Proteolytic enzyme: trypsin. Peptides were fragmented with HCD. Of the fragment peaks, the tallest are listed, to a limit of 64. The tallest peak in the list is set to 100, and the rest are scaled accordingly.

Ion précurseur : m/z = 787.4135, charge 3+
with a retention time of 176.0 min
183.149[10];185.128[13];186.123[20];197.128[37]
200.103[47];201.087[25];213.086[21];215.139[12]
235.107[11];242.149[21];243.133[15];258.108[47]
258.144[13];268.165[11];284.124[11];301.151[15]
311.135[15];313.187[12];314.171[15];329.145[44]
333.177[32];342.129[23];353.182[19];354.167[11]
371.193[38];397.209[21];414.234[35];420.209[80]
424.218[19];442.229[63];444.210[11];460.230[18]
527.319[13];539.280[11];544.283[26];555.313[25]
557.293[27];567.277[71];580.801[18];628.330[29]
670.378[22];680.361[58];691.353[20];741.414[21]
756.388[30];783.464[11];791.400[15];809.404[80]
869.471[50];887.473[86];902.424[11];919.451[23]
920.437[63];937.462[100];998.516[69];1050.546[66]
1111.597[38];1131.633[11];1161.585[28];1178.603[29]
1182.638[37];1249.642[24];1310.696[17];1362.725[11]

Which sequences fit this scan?
AGAELIGKEELAQIQELFSGEK
Chance of being right: 99%

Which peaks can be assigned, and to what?
y8 937.462, y7 809.404, y4 420.209, y5 567.277, b10 998.516, y9 1050.546, b5 442.229, y8-NH3 920.437, y6 680.361, b9 869.471, int QE 258.108, b3 200.103, b4 329.145, b11 1111.597, int IQE 371.193, b12 1182.638, a5 414.234, y3 333.177, y10 1178.603, y10-NH3 1161.585, b6 555.313, int AE 201.087, y11 1249.642, y8-H2O 919.451, int QI 242.149, int GK 186.123, int IQE-H2O 353.182, b5-H2O 424.218, y10-H2O²⁺ 580.801, y8-H2O²⁺ 460.230, b13 1310.696, int EL 243.133, b4-H2O 311.135, a4 301.151, y7-H2O 791.400, int AEL 314.171, int LA 185.128, y2-H2O 258.144, a6 527.319, int LAQ 313.187, int EL-CO 215.139, int GKEE 444.210, y12 1362.725, int FS 235.107

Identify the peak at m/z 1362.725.
The signal at m/z 1362.725 is annotated y12: the last 12 residues (LAQIQELFSGEK), charge 1+.

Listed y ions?
y3, y4, y5, y6, y7, y8, y9, y10, y11 and y12.

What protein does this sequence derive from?
DegT/DnrJ/EryC1/StrS family protein (CT1151, Q8KDA3), residues 2 to 23.